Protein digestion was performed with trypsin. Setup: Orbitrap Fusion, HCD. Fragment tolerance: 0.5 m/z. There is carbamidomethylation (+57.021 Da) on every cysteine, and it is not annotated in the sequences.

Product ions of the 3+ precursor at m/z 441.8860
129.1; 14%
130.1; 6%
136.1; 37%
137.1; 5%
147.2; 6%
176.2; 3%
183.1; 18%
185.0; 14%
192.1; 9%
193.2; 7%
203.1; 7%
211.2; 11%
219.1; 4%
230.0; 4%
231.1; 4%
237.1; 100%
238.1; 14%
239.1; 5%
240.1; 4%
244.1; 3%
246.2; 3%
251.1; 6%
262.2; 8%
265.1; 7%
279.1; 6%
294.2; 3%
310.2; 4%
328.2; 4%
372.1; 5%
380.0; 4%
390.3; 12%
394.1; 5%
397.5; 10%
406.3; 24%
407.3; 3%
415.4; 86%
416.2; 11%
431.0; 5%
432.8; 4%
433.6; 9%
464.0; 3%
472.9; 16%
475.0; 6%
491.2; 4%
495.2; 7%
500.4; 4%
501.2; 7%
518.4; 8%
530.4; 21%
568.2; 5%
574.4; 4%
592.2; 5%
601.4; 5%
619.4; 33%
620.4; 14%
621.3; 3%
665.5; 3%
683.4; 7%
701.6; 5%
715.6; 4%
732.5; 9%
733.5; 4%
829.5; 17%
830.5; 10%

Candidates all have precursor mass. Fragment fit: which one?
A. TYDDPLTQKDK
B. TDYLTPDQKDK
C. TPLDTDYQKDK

A: TYDDPLTQKDK.

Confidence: confident, 99%
Peak annotations: 129.1 [y1-H2O], 136.1 [immonium Y], 147.2 [y1], 237.1 [a2], 262.2 [y2], 265.1 [b2], 390.3 [y3], 406.3 [y7-H2O^2], 415.4 [y7^2], 472.9 [y8^2], 495.2 [b4], 500.4 [y4-H2O], 518.4 [y4], 530.4 [y9^2], 592.2 [b5], 601.4 [y5-H2O], 619.4 [y5], 620.4 [y5 M+1], 732.5 [y6], 733.5 [y6 M+1], 829.5 [y7], 830.5 [y7 M+1]